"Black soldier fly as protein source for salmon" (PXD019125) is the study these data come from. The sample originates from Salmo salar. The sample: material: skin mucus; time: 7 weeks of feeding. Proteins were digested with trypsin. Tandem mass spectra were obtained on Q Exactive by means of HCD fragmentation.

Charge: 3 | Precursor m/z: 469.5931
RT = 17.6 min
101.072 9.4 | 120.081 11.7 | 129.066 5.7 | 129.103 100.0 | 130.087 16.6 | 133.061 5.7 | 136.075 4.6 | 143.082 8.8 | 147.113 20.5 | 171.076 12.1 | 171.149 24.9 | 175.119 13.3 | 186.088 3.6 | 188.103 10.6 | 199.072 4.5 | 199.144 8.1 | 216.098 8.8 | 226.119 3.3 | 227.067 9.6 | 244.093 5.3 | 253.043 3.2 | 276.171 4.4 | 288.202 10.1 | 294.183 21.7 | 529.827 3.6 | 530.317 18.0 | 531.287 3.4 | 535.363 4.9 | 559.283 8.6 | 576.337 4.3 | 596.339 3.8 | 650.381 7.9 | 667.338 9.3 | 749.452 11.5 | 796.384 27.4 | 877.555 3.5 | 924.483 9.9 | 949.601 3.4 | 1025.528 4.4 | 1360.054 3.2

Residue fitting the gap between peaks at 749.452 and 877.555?
The spacing of 128.103 matches lysine (K), whose residue mass is 128.095.

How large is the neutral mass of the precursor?
The m/z less the proton mass (1.00728), all multiplied by 3, is 1405.757 Da.

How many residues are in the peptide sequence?
12 amino acid residues.

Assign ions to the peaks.
147.11 y1 +K, 294.18 y2 +F, 535.36 y4 +KI, 650.38 y5 +D, 749.45 y6 +V, 877.56 y7 +K, 596.34 y10++ +DQA, 216.10 b2 +NT, 129.10 y1-H2O, 130.09 y1-NH3, 276.17 y2-H2O, 529.83 y9-H2O++, 530.32 y9-NH3++, 199.07 b2-NH3, 188.10 a2, 101.07 Q immonium, 120.08 F immonium

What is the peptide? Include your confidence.
NTDQAKVDKIFK
Confidence: confident, 99%
Looks chimeric with: VVANTKESYELR [z=3] - 175.12 y1, 199.14 b2, 288.20 y2, 667.34 y5, 796.38 y6, 924.48 y7, 1025.53 y8